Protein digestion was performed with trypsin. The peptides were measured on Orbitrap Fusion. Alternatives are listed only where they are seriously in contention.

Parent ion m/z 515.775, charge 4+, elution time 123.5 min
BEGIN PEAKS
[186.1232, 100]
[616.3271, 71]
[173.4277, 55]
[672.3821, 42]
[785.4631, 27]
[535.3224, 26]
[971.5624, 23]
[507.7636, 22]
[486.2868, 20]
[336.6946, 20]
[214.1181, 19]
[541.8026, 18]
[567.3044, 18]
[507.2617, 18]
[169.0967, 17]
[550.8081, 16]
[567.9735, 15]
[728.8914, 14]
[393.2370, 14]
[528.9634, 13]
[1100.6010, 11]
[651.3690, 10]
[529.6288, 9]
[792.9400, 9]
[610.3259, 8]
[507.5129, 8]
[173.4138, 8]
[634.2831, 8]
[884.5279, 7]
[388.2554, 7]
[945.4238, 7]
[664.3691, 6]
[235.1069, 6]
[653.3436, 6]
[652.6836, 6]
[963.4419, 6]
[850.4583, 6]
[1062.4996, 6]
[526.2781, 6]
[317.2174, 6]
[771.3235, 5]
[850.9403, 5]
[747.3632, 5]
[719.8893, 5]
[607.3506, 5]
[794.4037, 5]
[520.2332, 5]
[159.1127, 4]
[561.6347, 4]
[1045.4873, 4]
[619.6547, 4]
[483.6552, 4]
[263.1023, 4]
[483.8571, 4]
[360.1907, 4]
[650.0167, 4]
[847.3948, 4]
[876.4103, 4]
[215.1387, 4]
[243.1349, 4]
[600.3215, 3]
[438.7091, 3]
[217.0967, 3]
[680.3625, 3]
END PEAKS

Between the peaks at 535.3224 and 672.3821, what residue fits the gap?
Gap 137.0597: histidine (H), residue mass 137.0589.

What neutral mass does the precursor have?
Evaluating 4 × (m/z − 1.00728) gives 2059.071 Da.

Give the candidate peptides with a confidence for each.
NVFDKENIESVIHFAGLK
Est. probability: 0.99

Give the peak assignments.
a2 = 186.1232, y16 3+ = 616.3271, y6 = 672.3821, y7 = 785.4631, y5 = 535.3224, y9 = 971.5624, y9 2+ = 486.2868, y6 2+ = 336.6946, b2 = 214.1181, y10-H2O 2+ = 541.8026, y15 3+ = 567.3044, y10 2+ = 550.8081, y13 2+ = 728.8914, y7 2+ = 393.2370, y14 3+ = 528.9634, y10 = 1100.6010, y14 2+ = 792.9400, y8 = 884.5279, y4 = 388.2554, y12 2+ = 664.3691, internal FD-CO = 235.1069, y15 2+ = 850.4583, y3 = 317.2174, y13-H2O 2+ = 719.8893, y11 2+ = 607.3506, y3 2+ = 159.1127, internal FD = 263.1023, b7 = 847.3948, internal IE-CO = 215.1387, internal IE = 243.1349

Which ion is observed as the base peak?
mz=186.1232; ion=a2; description=the first 2 residues (NV), charge 1+, minus CO